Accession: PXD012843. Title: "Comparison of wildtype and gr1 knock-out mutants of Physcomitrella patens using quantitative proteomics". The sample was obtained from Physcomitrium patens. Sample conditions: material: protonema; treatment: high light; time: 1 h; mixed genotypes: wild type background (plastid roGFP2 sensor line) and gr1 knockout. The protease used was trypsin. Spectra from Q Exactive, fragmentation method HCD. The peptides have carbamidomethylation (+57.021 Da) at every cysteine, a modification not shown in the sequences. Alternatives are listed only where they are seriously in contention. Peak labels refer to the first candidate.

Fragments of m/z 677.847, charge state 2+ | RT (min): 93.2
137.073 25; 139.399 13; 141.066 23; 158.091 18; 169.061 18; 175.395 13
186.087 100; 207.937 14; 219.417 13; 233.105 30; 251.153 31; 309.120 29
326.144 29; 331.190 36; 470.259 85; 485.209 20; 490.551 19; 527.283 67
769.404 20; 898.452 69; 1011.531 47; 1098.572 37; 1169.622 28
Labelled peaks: 470.259 is y4, 527.283 is y5 +G, 769.404 is y7 +EI, 898.452 is y8 +E, 1011.531 is y9 +I, 1098.572 is y10 +S, 1169.622 is y11 +A, 186.087 is b2 +AN, 169.061 is b2-NH3, 326.144 is b4-H2O, 158.091 is a2
Top candidate: ANASIEEIGPPEK
Match confidence: 0.99
Molecular formula: C58H95N15O22; Share of listed intensity explained: 66%; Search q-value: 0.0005; Protein: PsbP C-terminal domain-containing protein (LOC112281636, A0A2K1KMX7); Position in protein: 192-204; Observed mass: 1353.679 Da